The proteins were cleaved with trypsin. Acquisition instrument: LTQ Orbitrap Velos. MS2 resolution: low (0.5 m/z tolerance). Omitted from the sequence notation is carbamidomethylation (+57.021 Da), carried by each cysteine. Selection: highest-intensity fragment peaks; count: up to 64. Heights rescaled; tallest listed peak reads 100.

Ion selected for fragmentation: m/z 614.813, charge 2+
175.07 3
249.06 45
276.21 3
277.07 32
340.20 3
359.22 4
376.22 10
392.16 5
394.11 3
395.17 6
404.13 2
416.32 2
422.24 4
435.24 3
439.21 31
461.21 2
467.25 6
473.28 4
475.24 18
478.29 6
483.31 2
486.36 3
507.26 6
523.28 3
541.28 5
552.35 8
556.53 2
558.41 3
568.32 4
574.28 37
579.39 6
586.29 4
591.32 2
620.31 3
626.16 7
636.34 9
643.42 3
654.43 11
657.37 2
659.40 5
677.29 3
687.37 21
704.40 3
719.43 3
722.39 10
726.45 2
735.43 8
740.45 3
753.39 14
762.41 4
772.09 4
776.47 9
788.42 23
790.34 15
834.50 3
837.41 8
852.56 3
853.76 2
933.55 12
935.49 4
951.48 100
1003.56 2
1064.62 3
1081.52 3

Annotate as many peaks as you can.
y1	175.07
a2	249.06
y2	276.21
b2	277.07
b3	392.16
y3-NH3	422.24
y3	439.21
b4	507.26
y4	552.35
y5-H2O	591.32
b5	620.31
b6	677.29
y6-H2O	704.40
y6	722.39
a7	762.41
b7	790.34
y7	837.41

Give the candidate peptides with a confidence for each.
LYDDLGIYTR [very likely, 90%]

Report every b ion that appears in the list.
b2, b3, b4, b5, b6 and b7.